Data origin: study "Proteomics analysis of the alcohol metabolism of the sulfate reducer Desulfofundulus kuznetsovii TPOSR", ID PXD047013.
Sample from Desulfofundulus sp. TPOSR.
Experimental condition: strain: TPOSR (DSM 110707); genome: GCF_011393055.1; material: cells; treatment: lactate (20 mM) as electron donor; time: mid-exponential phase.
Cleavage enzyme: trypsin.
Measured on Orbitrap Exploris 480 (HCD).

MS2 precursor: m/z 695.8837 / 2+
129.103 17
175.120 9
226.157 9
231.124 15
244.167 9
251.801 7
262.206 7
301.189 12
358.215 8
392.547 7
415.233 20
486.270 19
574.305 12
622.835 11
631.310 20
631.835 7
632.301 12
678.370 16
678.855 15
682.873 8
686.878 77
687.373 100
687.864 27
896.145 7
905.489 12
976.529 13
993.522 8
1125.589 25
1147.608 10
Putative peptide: QLREQIHAGGGPK
Posterior probability: 0.99
PTMs: none | Formula: C59H99N21O18 | Calculated monoisotopic mass: 1389.7477 Da | Backbone bonds with an ion: 7 of 12 | Observed mass: 1389.753 Da | Order not fixed by the main ion series: Q1-R3, E4-H7
Explained peaks:
  687.373 precursor-17^2+
  686.878 precursor-18^2+
  415.233 y5
  486.270 y6
  129.103 y1-18
  976.529 b8
  301.189 y3
  574.305 b11^2+
  905.489 b7
  622.835 b12^2+
  1147.608 b11
  226.157 y2-18
  244.167 y2
  358.215 y4
  993.522 y10